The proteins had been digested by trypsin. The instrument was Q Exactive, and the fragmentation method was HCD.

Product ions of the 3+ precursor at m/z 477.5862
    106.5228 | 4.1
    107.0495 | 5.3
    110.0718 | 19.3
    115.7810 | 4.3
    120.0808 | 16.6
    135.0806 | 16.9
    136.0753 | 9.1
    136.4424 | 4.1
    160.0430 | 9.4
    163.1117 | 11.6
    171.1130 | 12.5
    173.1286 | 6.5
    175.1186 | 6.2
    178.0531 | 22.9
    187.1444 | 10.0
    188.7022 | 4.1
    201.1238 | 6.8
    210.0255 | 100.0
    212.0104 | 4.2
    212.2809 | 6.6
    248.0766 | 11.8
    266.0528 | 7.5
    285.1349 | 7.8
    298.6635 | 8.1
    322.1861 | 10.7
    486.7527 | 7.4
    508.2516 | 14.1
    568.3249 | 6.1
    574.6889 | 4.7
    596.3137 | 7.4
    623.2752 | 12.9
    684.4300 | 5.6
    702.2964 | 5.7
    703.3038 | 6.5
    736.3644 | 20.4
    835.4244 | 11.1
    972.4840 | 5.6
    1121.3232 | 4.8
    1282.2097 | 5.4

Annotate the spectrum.
110.0718: immonium H
120.0808: immonium F
171.1130: a2
175.1186: y1
298.6635: b5(2+)
322.1861: y2
486.7527: y8(2+)
508.2516: y4
568.3249: a5
596.3137: b5
623.2752: y5
736.3644: y6
835.4244: y7
972.4840: y8

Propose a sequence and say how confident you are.
PTIFHVIDGEFR (0.99)

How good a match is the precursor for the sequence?
The calculated value is m/z 477.5857, and the resulting error is +1.0 ppm.

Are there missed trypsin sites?
None present.

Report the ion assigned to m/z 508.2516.
Ion y4 is the peak at m/z 508.2516: the last 4 residues (GEFR), charge 1+.

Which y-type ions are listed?
y1, y2, y4, y5, y6, y7 and y8.